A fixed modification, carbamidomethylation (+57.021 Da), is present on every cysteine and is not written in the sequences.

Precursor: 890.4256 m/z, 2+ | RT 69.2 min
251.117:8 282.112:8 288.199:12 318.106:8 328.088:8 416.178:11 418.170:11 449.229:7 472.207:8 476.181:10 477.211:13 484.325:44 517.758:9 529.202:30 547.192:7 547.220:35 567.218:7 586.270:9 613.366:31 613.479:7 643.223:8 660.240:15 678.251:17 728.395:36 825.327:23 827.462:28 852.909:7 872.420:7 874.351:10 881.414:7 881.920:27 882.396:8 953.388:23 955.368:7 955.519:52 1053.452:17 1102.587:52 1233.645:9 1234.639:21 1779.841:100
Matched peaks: {"288.199": "y2", "484.325": "y4", "613.366": "y5", "728.395": "y6", "827.462": "y7", "955.519": "y8", "1102.587": "y9", "1233.645": "y10", "418.170": "b4", "547.220": "b5", "678.251": "b6", "825.327": "b7", "953.388": "b8", "529.202": "b5-H2O", "660.240": "b6-H2O", "881.414": "precursor-H2O++", "881.920": "precursor-NH3++", "1779.841": "precursor", "416.178": "internal ANTE", "472.207": "internal QVDE", "476.181": "internal NTEM"}
Sequences that fit:
1. MANTEMFQVDEPVIR, almost certain
Modified residues: none
Precursor error: +2.0 ppm
Backbone bonds with an ion: 9 of 14
Protein: AAA ATPase (Fjoh_0999, A5FL82)
Location: 636-650
Order taken from the database: M1-T4, P12-V13, I14-R15

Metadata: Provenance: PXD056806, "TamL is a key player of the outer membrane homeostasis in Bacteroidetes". Derived from Flavobacterium johnsoniae. Recorded for this sample: medium: CYE medium. Enzyme: trypsin. The mass spectrometer used for acquisition was timsTOF Pro.